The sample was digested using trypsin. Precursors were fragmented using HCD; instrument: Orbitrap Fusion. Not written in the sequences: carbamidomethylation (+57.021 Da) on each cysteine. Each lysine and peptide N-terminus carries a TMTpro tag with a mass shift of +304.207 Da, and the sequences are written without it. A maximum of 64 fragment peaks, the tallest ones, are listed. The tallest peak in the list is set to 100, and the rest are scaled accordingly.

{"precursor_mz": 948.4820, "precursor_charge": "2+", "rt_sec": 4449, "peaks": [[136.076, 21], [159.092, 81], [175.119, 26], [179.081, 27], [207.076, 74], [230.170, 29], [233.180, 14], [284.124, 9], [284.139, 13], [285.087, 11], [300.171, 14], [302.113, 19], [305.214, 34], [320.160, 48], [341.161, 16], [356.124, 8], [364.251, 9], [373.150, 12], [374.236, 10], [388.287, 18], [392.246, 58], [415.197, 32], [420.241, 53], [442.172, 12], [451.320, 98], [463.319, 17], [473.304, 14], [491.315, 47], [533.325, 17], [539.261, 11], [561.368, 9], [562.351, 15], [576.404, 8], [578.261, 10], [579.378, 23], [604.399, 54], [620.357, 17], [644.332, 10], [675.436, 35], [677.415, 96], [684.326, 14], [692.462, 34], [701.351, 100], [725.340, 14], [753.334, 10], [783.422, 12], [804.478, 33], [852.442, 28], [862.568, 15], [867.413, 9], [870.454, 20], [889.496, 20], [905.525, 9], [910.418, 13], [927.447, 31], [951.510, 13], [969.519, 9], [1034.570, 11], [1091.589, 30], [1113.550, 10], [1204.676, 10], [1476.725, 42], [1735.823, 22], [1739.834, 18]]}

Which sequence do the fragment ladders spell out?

For precursor m/z 948.4820 and charge 2+: neutral mass 1894.949 Da.

y ions read from the C-terminal end; the starting point is water plus a proton (19.018):
y1 175.119: +156.101 = R
y? 644.332: +469.213 = unidentified residues
y? 701.351: +57.019 = G
y? 927.447: +226.096 = perhaps E + P (order unknown)
y? 1113.550: +186.103 = perhaps S + V (order unknown)
y? 1476.725: +363.175 = unidentified residues
Delta (MH+ - last y): 419.23 = D with the terminal +304.21

b series, reading in from the N-terminus, initial value a proton (1.007):
b1 420.241: +419.234 = D with the terminal +304.21
b2 533.325: +113.084 = L/I
b3 620.357: +87.032 = S
b4 783.422: +163.065 = Y
b5 870.454: +87.032 = S
b6 969.519: +99.065 = V

These steps get as far as DLSYSV{226.096}G{469.213}R, leaving the gaps open. Each L may be isoleucine.

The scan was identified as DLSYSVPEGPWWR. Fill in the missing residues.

PE accounts for the 226.096 gap (calc. 226.095).
PWW accounts for the 469.213 gap (calc. 469.211).
The peptide's calculated mass is 1894.954 Da.

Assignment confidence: 99%
Peak annotations: 136.076 Y immonium, 159.092 W immonium, 175.119 y1, 284.124 int. PEG, 305.214 cleaved tag, 341.161 int. GPW, 392.246 a1, 420.241 b1, 533.325 b2, 620.357 b3, 644.332 y4, 684.326 y5-NH3, 701.351 y5, 753.334 int. PEGPWW, 783.422 b4, 852.442 b5-H2O, 870.454 b5, 910.418 y7-NH3, 927.447 y7, 951.510 b6-H2O, 969.519 b6, 1113.550 y9, 1476.725 y12
Further peaks fit a co-eluting peptide: SVLAETEGILQK, charge 2, m/z 948.56; its peaks: 451.320 y1, 491.315 b2, 579.378 y2, 604.399 b3, 675.436 b4, 692.462 y3, 804.478 b5, 862.568 y5, 905.525 b6, 1034.570 b7, 1091.589 b8, 1204.676 b9